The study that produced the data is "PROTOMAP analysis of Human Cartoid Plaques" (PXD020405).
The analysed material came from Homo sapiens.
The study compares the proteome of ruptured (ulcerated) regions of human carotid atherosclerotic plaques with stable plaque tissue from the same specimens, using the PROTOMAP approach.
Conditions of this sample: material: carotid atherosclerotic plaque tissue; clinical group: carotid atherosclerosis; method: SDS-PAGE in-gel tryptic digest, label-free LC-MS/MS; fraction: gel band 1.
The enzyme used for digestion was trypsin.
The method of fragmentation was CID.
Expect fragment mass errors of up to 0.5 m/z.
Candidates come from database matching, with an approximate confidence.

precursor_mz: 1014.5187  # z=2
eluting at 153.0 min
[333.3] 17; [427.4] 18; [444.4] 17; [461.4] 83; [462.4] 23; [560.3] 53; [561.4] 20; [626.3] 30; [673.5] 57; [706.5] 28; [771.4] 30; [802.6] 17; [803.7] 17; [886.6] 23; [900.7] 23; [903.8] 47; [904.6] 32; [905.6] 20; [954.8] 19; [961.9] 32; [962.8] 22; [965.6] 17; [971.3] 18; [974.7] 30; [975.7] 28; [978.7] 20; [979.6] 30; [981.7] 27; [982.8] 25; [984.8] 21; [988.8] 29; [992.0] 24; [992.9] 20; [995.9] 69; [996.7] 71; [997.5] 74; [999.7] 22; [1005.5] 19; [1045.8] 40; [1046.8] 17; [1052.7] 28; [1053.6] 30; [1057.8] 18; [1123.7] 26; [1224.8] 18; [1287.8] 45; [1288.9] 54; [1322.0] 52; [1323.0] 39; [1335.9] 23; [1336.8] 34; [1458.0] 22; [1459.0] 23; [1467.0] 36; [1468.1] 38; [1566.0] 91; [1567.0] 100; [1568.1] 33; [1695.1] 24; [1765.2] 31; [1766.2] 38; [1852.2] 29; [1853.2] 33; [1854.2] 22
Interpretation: LNEAAAGLNQAATELVQASR via the M+1 peak
Match confidence: weak
Runners-up: LN[+0.9840]EAAAGLNQAATELVQASR, very weak; LNEAAAGLN[+0.9840]QAATELVQASR, very weak; LNEAAAGLNQ[+0.9840]AATELVQASR, very weak
Protein match: Talin-1 (TLN1, Q9Y490)
Position in protein: 1242-1261
Protein's organism: Homo sapiens
Precursor neutral mass: 2027.023 Da (M+1 peak)
Explained peaks under the best match:
[333.3] 17 <y3>; [427.4] 18 <unassigned>; [444.4] 17 <y4-NH3>; [461.4] 83 <y4>; [462.4] 23 <y4 iso1>; [560.3] 53 <y5>; [561.4] 20 <y5 iso1>; [626.3] 30 <unassigned>; [673.5] 57 <y6>; [706.5] 28 <unassigned>; [771.4] 30 <unassigned>; [802.6] 17 <y7>; [803.7] 17 <unassigned>; [886.6] 23 <y8-NH3>; [900.7] 23 <y18++>; [903.8] 47 <y8>; [904.6] 32 <y8 iso1>; [905.6] 20 <unassigned>; [954.8] 19 <unassigned>; [961.9] 32 <unassigned>; [962.8] 22 <unassigned>; [965.6] 17 <b10-NH3>; [971.3] 18 <unassigned>; [974.7] 30 <y9>; [975.7] 28 <unassigned>; [978.7] 20 <unassigned>; [979.6] 30 <unassigned>; [981.7] 27 <unassigned>; [982.8] 25 <unassigned>; [984.8] 21 <unassigned>; [988.8] 29 <unassigned>; [992.0] 24 <unassigned>; [992.9] 20 <unassigned>; [995.9] 69 <unassigned>; [996.7] 71 <unassigned>; [997.5] 74 <unassigned>; [999.7] 22 <unassigned>; [1005.5] 19 <precursor-H2O++>; [1045.8] 40 <y10>; [1046.8] 17 <y10 iso1>; [1052.7] 28 <unassigned>; [1053.6] 30 <b11>; [1057.8] 18 <unassigned>; [1123.7] 26 <unassigned>; [1224.8] 18 <unassigned>; [1287.8] 45 <y12>; [1288.9] 54 <unassigned>; [1322.0] 52 <unassigned>; [1323.0] 39 <unassigned>; [1335.9] 23 <unassigned>; [1336.8] 34 <b14-H2O>; [1458.0] 22 <y14>; [1459.0] 23 <y14 iso1>; [1467.0] 36 <unassigned>; [1468.1] 38 <b15>; [1566.0] 91 <unassigned>; [1567.0] 100 <b16>; [1568.1] 33 <b16 iso1>; [1695.1] 24 <b17>; [1765.2] 31 <unassigned>; [1766.2] 38 <b18>; [1852.2] 29 <unassigned>; [1853.2] 33 <unassigned>; [1854.2] 22 <unassigned>